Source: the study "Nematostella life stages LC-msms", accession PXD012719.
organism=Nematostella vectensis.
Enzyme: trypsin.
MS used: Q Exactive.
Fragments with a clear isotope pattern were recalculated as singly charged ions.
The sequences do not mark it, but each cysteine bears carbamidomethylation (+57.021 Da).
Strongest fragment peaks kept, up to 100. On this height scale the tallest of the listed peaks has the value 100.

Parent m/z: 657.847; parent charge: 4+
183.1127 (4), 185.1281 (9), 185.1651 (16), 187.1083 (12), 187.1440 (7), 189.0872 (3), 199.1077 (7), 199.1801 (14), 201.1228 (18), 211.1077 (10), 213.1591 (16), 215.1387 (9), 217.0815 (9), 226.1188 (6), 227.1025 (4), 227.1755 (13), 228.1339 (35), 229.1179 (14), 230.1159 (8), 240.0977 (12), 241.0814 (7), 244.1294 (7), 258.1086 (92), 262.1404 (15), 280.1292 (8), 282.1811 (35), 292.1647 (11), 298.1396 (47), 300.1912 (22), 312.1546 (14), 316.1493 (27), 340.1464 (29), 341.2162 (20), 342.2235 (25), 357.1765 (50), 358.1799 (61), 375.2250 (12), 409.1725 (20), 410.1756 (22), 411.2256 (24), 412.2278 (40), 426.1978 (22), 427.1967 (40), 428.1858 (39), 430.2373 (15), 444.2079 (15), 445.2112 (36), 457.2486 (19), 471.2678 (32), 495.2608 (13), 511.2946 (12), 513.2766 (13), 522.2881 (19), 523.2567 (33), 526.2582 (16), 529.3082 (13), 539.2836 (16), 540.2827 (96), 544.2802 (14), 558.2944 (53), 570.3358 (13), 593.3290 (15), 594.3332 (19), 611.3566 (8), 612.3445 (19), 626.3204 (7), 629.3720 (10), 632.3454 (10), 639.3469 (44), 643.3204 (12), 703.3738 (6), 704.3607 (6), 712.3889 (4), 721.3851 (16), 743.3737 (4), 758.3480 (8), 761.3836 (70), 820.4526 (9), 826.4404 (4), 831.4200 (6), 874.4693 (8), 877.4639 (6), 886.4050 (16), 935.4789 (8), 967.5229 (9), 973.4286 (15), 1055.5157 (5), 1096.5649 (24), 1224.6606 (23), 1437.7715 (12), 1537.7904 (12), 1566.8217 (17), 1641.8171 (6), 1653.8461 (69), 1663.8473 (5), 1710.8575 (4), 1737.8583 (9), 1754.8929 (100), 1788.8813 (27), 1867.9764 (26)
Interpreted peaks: 262.1404 y2 +DK, 375.2250 y3 +L, 522.2881 y4 +F, 593.3290 y5 +A, 721.3851 y6 +Q, 820.4526 y7 +V, 967.5229 y8 +F, 1096.5649 y9 +E, 1224.6606 y10 +K, 1437.7715 y12 +NV, 1566.8217 y13 +E, 1653.8461 y14 +S, 1754.8929 y15 +T, 1867.9764 y16 +I, 292.1647 b2 +YK, 632.3454 b6, 761.3836 b7 +E, 874.4693 b8 +I, 831.4200 b15++, 244.1294 y2-H2O, 703.3738 y6-H2O, 704.3607 y6-NH3, 1737.8583 y15-NH3, 544.2802 b5-NH3, 743.3737 b7-H2O, 523.2567 b10-NH3++
Candidate: YKPTAAEITSENVKEFVQAFLDK, probability 0.99
Theoretical neutral mass: 2627.3483 Da | Source protein: Protein disulfide-isomerase (NEMVEDRAFT_v1g118540, A7SHH5) | Location: 324-346 | Species: Nematostella vectensis